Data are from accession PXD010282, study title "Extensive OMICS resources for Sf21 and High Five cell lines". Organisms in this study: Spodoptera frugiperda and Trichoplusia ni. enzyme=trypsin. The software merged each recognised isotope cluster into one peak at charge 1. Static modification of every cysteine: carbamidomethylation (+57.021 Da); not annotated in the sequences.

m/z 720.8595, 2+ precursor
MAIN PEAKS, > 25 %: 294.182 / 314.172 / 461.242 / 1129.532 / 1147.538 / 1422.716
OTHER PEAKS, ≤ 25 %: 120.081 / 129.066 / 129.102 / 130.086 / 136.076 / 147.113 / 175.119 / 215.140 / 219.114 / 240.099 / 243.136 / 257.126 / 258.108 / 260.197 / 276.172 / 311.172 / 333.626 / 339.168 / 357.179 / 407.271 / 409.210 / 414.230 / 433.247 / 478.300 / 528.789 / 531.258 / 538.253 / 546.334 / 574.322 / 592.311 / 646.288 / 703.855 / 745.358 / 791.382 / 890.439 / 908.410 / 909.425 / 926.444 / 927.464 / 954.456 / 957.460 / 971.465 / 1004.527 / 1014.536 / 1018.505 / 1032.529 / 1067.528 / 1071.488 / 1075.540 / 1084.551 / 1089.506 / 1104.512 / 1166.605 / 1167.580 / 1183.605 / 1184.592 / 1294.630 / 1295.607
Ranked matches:
- EQVLNRYEDFK | firm, 99%
Modifications: none
Formula: C64H97N17O21
Theoretical neutral mass: 1439.7045 Da
Error: -0.0 ppm
Share of listed intensity explained: 50%
Neutral mass: 1439.704 Da
Peak identities: 147.11: y_1 +K | 294.18: y_2 +F | 409.21: y_3 +D | 538.25: y_4 +E | 971.47: y_7 +NRY | 1084.55: y_8 +L | 1183.61: y_9 +V | 592.31: y_9(2+) | 258.11: b_2 +EQ | 357.18: b_3 +V | 1032.53: b_8 | 1147.54: b_9 +D | 1294.63: b_10 +F | 129.10: y_1-18 | 130.09: y_1-17 | 276.17: y_2-18 | 1067.53: y_8-17 | 1166.61: y_9-17 | 240.10: b_2-18 | 339.17: b_3-18 | 1129.53: b_9-18 | 120.08: imm F | 136.08: imm Y